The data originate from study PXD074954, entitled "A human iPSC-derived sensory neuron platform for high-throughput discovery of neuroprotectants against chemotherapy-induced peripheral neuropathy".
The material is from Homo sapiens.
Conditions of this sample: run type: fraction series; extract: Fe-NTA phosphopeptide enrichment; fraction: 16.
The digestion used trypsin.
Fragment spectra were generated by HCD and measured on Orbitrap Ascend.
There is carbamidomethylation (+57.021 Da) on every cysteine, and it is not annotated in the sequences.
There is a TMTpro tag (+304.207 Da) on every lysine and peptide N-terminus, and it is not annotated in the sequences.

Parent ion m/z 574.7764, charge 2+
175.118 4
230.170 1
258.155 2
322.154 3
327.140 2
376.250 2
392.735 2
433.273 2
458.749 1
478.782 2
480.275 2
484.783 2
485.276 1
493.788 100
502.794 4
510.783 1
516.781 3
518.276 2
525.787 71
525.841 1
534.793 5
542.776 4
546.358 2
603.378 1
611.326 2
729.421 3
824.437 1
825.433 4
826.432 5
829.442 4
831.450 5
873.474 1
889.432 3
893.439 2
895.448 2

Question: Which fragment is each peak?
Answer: 175.118 (y_1), 322.154 (y_2), 376.250 (b_1), 433.273 (b_2), 546.358 (b_3), 603.378 (b_4), 258.155 (y_2-CH4SO), 729.421 (b_6-H3PO4), 525.787 (precursor-H3PO4 2+), 542.776 (precursor-CH4SO 2+)

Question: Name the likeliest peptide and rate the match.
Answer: AGLGGS[Phospho]M[Oxidation]R
Reliability: high, 99%

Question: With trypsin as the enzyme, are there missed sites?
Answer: No, none.

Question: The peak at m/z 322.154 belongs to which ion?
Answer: m/z 322.154: y_2, the last 2 residues (MR), charge 1+.

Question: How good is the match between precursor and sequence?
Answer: The m/z should be 574.7764 in theory, so the error is +0.1 ppm.

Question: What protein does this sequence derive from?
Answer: DDB1- and CUL4-associated factor 5 (DCAF5, Q96JK2), residues 5 to 12.